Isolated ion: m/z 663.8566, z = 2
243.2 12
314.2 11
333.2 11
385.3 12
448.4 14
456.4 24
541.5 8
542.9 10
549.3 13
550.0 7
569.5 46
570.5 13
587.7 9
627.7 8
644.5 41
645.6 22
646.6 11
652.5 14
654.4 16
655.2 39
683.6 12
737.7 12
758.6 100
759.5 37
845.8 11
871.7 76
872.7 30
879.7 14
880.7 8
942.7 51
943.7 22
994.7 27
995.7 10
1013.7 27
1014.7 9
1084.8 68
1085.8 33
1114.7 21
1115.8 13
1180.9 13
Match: IEAAAINPVDWK
Confidence: secure, 99%
Not ruled out: none found
PTMs: none | Elemental formula: C61H95N15O18 | Calculated mass: 1325.6980 Da | Matched intensity: 85% | Cleavages seen: 9 of 11 | Order not shown by the fragments: I1-E2, P8-V9
Fragment ions:
243.2 12 b2
314.2 11 b3
333.2 11 y2
385.3 12 b4
448.4 14 y3
456.4 24 b5
541.5 8 a6
542.9 10 y10^2+
549.3 13 unassigned
550.0 7 unassigned
569.5 46 b6
570.5 13 b6 13C
587.7 9 unassigned
627.7 8 unassigned
644.5 41 y5
645.6 22 y5 13C
646.6 11 unassigned
652.5 14 unassigned
654.4 16 unassigned
655.2 39 p-H2O^2+
683.6 12 b7
737.7 12 unassigned
758.6 100 y6
759.5 37 y6 13C
845.8 11 unassigned
871.7 76 y7
872.7 30 y7 13C
879.7 14 b9
880.7 8 b9 13C
942.7 51 y8
943.7 22 y8 13C
994.7 27 b10
995.7 10 unassigned
1013.7 27 y9
1014.7 9 y9 13C
1084.8 68 y10
1085.8 33 y10 13C
1114.7 21 unassigned
1115.8 13 unassigned
1180.9 13 b11

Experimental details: The sample material stems from Selaginella moellendorffii. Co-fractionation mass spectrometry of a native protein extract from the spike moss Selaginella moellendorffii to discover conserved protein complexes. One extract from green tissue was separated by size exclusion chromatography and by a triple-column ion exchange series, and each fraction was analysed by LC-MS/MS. The sample: run type: fraction series; material: green tissue; extract: native protein extract, size exclusion chromatography; fraction: SEC fraction 05. Protease used: trypsin. The instrument was Orbitrap Fusion Lumos. Fragment m/z values are accurate only to about 0.5.